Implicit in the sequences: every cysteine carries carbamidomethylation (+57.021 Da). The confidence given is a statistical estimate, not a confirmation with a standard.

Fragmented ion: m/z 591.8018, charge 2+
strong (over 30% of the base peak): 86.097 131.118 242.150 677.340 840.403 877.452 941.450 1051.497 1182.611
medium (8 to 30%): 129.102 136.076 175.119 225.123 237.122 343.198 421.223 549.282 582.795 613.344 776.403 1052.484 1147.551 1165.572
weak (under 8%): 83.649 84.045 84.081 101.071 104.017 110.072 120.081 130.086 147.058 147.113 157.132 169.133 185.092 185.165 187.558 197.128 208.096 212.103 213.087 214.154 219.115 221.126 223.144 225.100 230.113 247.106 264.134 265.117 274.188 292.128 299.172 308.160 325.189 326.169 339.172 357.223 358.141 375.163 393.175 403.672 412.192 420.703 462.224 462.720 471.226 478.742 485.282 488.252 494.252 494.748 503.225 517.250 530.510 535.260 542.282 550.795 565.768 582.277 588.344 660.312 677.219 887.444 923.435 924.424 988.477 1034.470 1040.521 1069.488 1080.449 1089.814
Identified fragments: y1 +R at 175.119 | y2 +V at 274.188 | y3 +M[+15.9949] at 421.223 | y4 +Q at 549.282 | y5 +Q at 677.340 | y5++ at 339.172 | y6 +Y at 840.403 | y6++ at 420.703 | y7 +T at 941.450 | y7++ at 471.226 | y8++ +Q at 535.260 | b2 +LQ at 242.150 | b3 +T at 343.198 | y3-CH4SO at 357.223 | y4-CH4SO at 485.282 | y5-CH4SO at 613.344 | y5-NH3 at 660.312 | y6-CH4SO at 776.403 | y6-NH3++ at 412.192 | y7-CH4SO at 877.452 | y7-H2O at 923.435 | y7-NH3 at 924.424 | y7-H2O++ at 462.224 | y7-NH3++ at 462.720 | y8-H2O at 1051.497 | y8-NH3 at 1052.484 | b2-NH3 at 225.123 | b3-H2O at 325.189 | b3-NH3 at 326.169 | b4-H2O at 488.252 | a2 at 214.154 | precursor-H2O++ at 582.795 | internal QT-H2O at 212.103 | internal QT at 230.113 | internal TY-CO at 237.122 | internal TY-H2O at 247.106 | internal YQ-CO at 264.134 | internal TY at 265.117 | internal YQ at 292.128 | internal QTY-H2O at 375.163 | internal QTY at 393.175 | internal QQM[+15.9949]V at 503.225 | imm Q-NH3 at 84.045 | imm L/I at 86.097 | imm Q at 101.071 | imm Y at 136.076
Rank 1: LQTYQQM[+15.9949]VR, very strong
Modified residues: oxidation on M7; Precursor error: +2.3 ppm; Matched intensity: 74%; Order taken from the database: none

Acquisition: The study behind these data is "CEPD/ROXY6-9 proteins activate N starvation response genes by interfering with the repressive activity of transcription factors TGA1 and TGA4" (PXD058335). Taxonomy: Arabidopsis thaliana. Roots labeled with 150 µM biotin for 1 h; streptavidin bead enrichment of biotinylated proteins, SDS-PAGE in-gel trypsin digest, C18 StageTip cleanup; nanoLC-MS/MS on Q Exactive HF, DDA top10 HCD. Conditions of this sample: strain: Col-0; material: root; treatment: biotin 150 µM, 1 h; extract: streptavidin pull-down of biotinylated proteins. The enzyme used for digestion was trypsin. The spectra were recorded on Q Exactive HF. Fragments with a clear isotope pattern were recalculated as singly charged ions.